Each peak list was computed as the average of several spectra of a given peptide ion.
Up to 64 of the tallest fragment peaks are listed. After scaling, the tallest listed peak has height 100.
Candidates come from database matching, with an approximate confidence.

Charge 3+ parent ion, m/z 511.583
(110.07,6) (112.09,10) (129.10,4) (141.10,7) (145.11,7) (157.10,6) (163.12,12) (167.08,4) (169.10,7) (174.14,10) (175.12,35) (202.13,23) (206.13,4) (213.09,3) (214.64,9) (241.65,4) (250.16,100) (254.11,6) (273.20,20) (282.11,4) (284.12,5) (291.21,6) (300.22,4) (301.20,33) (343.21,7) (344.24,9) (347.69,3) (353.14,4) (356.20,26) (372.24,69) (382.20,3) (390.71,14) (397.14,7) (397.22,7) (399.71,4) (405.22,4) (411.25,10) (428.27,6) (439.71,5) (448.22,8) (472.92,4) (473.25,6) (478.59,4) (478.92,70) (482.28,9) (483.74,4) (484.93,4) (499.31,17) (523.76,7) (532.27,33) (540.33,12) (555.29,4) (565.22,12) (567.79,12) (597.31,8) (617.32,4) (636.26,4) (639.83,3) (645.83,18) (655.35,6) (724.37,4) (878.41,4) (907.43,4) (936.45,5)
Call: (itraq4)-GVAPADS(ph)PDAPRR (0.99)
Mods: an iTRAQ 4-plex tag on the N-terminus and phosphorylation on S7; Elemental formula: C58[13C]3H102N20[15N]O23P; Species: Mus musculus; Order taken from the database: P4-A5, P8-D9, P11-R12
Fragment matches:
imm. R-NH3 112.09
internal-AP-CO 141.10
cleaved tag 145.11
internal-AP 169.10
a(1) 174.14
y(1) 175.12
b(1) 202.13
y(3)-NH3++ 206.13
internal-PD 213.09
y(3)++ 214.64
y(4)-NH3++ 241.65
y(4)++ 250.16
a(2) 273.20
internal-PAD 284.12
b(2) 301.20
a(3) 344.24
y(6)-NH3++ 347.69
y(6)++ 356.20
b(3) 372.24
y(7)-H3PO4++ 390.71
y(3)-NH3 411.25
y(3) 428.27
y(8)-H3PO4++ 448.22
parent-H3PO4+++ 478.92
y(4)-NH3 482.28
y(9)-H3PO4++ 483.74
y(4) 499.31
y(10)-H3PO4++ 532.27
b(5) 540.33
y(11)-H3PO4++ 567.79
y(5)-NH3 597.31
y(12)-H3PO4++ 617.32
b(6) 655.35
b(7)-H3PO4 724.37
b(9)-H3PO4 936.45

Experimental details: Biological source: Mus musculus. MS2 fragmentation method: HCD.